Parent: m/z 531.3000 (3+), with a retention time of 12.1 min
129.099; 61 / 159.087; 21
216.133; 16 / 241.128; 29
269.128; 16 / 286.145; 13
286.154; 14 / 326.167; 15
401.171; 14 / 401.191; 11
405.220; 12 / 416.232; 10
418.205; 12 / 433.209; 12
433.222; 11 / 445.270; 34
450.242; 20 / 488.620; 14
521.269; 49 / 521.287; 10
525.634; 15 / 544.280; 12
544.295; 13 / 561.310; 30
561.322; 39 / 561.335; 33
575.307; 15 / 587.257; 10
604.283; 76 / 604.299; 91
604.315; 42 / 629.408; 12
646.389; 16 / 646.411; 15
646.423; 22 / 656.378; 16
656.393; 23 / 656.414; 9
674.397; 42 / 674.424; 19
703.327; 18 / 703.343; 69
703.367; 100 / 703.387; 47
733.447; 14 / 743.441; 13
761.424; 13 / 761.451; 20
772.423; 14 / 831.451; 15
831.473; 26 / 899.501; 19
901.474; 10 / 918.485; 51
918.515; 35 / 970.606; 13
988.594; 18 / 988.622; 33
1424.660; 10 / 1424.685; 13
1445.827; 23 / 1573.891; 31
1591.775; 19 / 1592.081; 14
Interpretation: REFKLSKVWRDQ
Confidence: 99%
Modified residues: none; Chemical formula: C72H114N22O19; Precursor error: +9.5 ppm; Intensity explained: 37%; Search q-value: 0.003; Protein: Transferrin receptor protein 1 (TFRC, P02786); Neutral mass: 1590.878 Da; Order not fixed by the main ion series: R1-E2, R10-D11
Fragment matches:
mz,ion
418.205,y3 +RDQ
604.283,y4 +W
703.343,y5 +V
831.451,y6 +K
416.232,y6++
918.485,y7 +S
286.154,b2 +RE
433.222,b3 +F
561.310,b4 +K
674.397,b5 +L
761.424,b6 +S
445.270,b7++ +K
988.594,b8 +V
1445.827,b11 +WRD
401.171,y3-NH3
587.257,y4-NH3
901.474,y7-NH3
269.128,b2-NH3
544.295,b4-NH3
656.393,b5-H2O
743.441,b6-H2O
970.606,b8-H2O
405.220,a3
646.411,a5
733.447,a6
525.634,parent-NH3+++

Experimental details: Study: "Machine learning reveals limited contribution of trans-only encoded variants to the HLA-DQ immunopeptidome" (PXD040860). The sample was taken from Homo sapiens. Sample conditions: run type: fraction series; strain: IHW09075; material: HLA-homozygous B lymphoblastoid cells; medium: RPMI with 15% fetal bovine serum and sodium pyruvate; extract: HLA-DQ-bound peptides (SPVL3 antibody affinity eluate); fraction: RP-HPLC fraction 20. The peptides were measured without protease digestion. Instrument: TripleTOF 5600.